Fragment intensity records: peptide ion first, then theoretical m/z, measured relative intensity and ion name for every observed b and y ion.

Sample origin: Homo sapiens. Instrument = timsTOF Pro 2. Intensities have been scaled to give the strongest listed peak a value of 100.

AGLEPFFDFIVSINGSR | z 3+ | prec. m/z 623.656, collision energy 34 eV
319.172|31 [y3+] 433.215|41 [y4+] 468.245|39 [b5+] 546.299|47 [y5+]
615.314|32 [b6+] 633.331|100 [y6+] 732.400|80 [y7+] 845.484|25 [y8+]
877.409|23 [b8+] 992.552|15 [y9+] 1024.477|31 [b9+] 1107.579|15 [y10+]
1254.648|21 [y11+]

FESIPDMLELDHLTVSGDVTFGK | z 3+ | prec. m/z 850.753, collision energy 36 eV
277.118|21 [b2+] 351.203|24 [y3+] 364.150|38 [b3+] 452.250|16 [y4+]
477.234|21 [b4+] 551.319|15 [y5+] 630.833|23 [y12++] 666.346|12 [y6+]
723.367|11 [y7+] 744.888|18 [y14++] 770.871|4 [b13++] 809.410|21 [y15++]
810.399|36 [y8+] 821.395|21 [b14++] 865.952|17 [y16++] 909.468|6 [y9+]
931.472|16 [y17++] 988.985|4 [y18++] 1010.515|13 [y10+] 1037.512|100 [y19++]
1094.054|22 [y20++] 1100.528|14 [b20++] 1123.599|11 [y11+] 1137.570|36 [y21++]
1202.091|18 [y22++] 1202.573|14 [b22++]

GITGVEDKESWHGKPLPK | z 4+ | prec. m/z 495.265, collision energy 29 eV
244.166|100 [y2+] 357.250|6 [y3+] 388.742|61 [y7++] 454.302|34 [y4+]
525.298|60 [y9++] 582.397|26 [y5+] 589.819|82 [y10++] 639.419|79 [y6+]
653.867|71 [y11++] 670.318|45 [b12++] 711.380|58 [y12++] 775.902|45 [y13++]
776.478|26 [y7+] 825.436|51 [y14++] 853.947|86 [y15++] 962.557|35 [y8+]
1049.589|32 [y9+] 1178.632|42 [y10+]

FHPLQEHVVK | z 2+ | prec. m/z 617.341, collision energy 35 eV
285.135|76 [b2+] 382.187|95 [b3+] 611.351|85 [y5+] 623.330|51 [b5+]
739.410|100 [y6+] 852.494|56 [y7+] 949.547|66 [y8+] 988.500|50 [b8+]
1087.568|26 [b9+]

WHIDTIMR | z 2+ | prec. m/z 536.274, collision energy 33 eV
306.159|8 [y2+] 324.146|25 [b2+] 419.243|13 [y3+] 437.230|21 [b3+]
520.291|33 [y4+] 552.257|9 [b4+] 635.318|72 [y5+] 653.304|6 [b5+]
748.402|100 [y6+] 885.461|10 [y7+]